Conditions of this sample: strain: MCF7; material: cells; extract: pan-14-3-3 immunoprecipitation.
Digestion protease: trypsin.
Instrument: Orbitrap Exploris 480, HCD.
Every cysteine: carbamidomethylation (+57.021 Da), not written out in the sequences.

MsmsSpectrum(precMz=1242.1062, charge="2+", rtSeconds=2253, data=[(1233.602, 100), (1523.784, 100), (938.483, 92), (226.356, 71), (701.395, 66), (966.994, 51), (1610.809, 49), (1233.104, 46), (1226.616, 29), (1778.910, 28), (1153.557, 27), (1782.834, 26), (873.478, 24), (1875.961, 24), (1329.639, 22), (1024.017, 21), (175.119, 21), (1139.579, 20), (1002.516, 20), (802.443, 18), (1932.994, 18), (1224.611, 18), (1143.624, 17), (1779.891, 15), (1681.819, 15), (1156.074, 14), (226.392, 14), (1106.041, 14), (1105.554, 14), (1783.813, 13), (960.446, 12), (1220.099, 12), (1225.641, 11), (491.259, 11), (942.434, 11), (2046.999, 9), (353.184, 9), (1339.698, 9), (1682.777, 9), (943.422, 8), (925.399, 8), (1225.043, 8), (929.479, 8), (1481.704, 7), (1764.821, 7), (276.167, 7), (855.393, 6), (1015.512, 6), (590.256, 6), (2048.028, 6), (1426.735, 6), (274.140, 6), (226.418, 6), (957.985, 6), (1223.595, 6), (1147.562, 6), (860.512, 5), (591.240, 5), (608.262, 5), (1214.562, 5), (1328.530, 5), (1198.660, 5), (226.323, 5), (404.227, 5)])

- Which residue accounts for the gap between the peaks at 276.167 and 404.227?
  Measured gap 128.060 versus residue mass 128.059: a match to glutamine (Q).

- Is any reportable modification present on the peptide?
  No reportable modification.

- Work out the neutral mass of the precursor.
  Multiplying (m/z − 1.00728) by 2 gives a neutral mass of 2482.198 Da.

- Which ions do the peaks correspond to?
  y1: 175.119
y2: 276.167
y3: 404.227
y4: 491.259
y6: 701.395
y7: 802.443
y8: 873.478
y9: 1002.516
y10: 1139.579
y11: 1226.616
y12: 1339.698
y13: 1426.735
y14: 1523.784
y15: 1610.809
y17: 1778.910
y18: 1875.961
y18++: 938.483
y19: 1932.994
y19++: 966.994
y20: 2046.999
y20++: 1024.017
y21++: 1105.554
y22++: 1156.074
b3: 274.140
b6: 608.262
b10: 960.446
b15: 1481.704
b18: 1782.834
y18-H2O++: 929.479
y19-H2O++: 957.985
y20-NH3++: 1015.512
y22-NH3++: 1147.562
b6-H2O: 590.256
b6-NH3: 591.240
b9-H2O: 855.393
b10-H2O: 942.434
b10-NH3: 943.422
b18-H2O: 1764.821
p-H2O++: 1233.104
p-NH3++: 1233.602
internal PPAS: 353.184

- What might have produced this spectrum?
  {"TATYNGPPASPSLSHEATPLSQTR": 0.90}